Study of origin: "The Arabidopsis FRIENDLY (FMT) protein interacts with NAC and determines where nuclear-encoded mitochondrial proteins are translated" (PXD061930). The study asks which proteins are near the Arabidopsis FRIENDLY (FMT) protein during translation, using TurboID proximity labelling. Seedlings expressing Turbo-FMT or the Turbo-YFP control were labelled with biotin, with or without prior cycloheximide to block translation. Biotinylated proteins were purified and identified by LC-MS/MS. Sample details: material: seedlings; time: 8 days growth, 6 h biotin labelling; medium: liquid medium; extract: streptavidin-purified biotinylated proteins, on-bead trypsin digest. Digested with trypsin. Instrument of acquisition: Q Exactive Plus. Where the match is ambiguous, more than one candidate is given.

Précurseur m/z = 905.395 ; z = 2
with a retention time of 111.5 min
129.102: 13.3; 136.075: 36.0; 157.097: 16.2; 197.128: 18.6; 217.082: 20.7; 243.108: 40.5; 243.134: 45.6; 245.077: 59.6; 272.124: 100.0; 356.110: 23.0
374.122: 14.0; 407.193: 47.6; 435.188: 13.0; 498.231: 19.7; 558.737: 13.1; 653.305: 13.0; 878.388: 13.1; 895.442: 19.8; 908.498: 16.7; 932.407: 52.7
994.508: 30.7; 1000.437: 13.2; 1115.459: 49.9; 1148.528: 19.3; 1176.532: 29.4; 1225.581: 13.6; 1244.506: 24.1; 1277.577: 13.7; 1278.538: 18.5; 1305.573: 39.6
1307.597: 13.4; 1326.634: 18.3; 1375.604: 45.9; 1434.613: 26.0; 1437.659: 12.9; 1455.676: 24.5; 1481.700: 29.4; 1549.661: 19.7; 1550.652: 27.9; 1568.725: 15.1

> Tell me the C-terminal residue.
Leucine or isoleucine, symbol L/I.

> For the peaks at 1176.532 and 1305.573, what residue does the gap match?
It works out to 129.041, which fits glutamate (E) (residue mass 129.043).

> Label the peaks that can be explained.
1278.538 y10, 1375.604 y11 +P, 157.097 b2 +VG, 272.124 b3 +D, 435.188 b4 +Y, 932.407 b8, 1176.532 b10 +PF, 1305.573 b11 +E, 1434.613 b12 +E, 243.134 y2-H2O, 129.102 a2, 407.193 a4, 1277.577 a11, 217.082 int(ED-CO), 245.077 int(ED), 356.110 int(EED-H2O), 374.122 int(EED), 498.231 int(PERD), 136.075 Y immonium

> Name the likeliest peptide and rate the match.
#1 VGDYPERDPFEEDEI, probability 0.99

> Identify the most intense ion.
m/z 272.124 is identified as b3, representing the first 3 residues (VGD), charge 1+.